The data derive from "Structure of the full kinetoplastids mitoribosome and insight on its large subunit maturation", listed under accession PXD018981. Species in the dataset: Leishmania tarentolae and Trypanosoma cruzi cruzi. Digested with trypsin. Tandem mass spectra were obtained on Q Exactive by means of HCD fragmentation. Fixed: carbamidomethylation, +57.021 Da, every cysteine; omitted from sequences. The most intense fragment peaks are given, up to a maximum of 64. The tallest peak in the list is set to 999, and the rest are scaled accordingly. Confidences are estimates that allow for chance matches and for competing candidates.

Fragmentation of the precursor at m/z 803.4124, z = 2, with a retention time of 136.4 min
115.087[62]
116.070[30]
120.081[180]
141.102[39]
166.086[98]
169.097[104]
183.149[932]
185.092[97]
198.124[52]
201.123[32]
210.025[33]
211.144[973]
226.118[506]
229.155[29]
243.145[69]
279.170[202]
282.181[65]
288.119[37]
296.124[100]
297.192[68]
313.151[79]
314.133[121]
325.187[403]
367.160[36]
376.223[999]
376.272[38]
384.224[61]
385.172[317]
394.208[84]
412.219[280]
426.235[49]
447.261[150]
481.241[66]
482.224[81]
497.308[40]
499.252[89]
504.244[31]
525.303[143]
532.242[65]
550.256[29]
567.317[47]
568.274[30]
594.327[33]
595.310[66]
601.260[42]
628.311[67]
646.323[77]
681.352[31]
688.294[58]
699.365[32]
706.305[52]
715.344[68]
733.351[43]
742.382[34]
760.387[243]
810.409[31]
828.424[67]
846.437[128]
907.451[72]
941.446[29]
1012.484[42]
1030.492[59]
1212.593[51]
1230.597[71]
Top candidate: ISPQVSSFPSEAPLF, 0.99
Precursor error: +1.0 ppm
Intensity explained: 52%
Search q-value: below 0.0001
Residues the ladder does not order: I1-S2, P3-Q4, P9-E11
Peak labels:
115.087[62] ?
116.070[30] ?
120.081[180] imm. F
141.102[39] ?
166.086[98] y1
169.097[104] ?
183.149[932] ?
185.092[97] ?
198.124[52] ?
201.123[32] b2
210.025[33] ?
211.144[973] ?
226.118[506] ?
229.155[29] ?
243.145[69] ?
279.170[202] y2
282.181[65] int(APL)
288.119[37] int(SEA)
296.124[100] int(PSE-18)
297.192[68] ?
313.151[79] int(SPQ)
314.133[121] int(PSE)
325.187[403] int(PQV)
367.160[36] ?
376.223[999] y3
376.272[38] ?
384.224[61] ?
385.172[317] int(PSEA)
394.208[84] ?
412.219[280] int(SPQV)
426.235[49] b4
447.261[150] y4
481.241[66] ?
482.224[81] int(PSEAP)
497.308[40] a5
499.252[89] int(PQVSS)
504.244[31] ?
525.303[143] b5
532.242[65] ?
550.256[29] ?
567.317[47] ?
568.274[30] ?
594.327[33] b6-18
595.310[66] b6-17
601.260[42] ?
628.311[67] ?
646.323[77] int(PQVSSF)
681.352[31] b7-18
688.294[58] ?
699.365[32] b7
706.305[52] ?
715.344[68] ?
733.351[43] ?
742.382[34] y7-18
760.387[243] y7
810.409[31] ?
828.424[67] b8-18
846.437[128] b8
907.451[72] y8
941.446[29] ?
1012.484[42] ?
1030.492[59] ?
1212.593[51] b12-18
1230.597[71] b12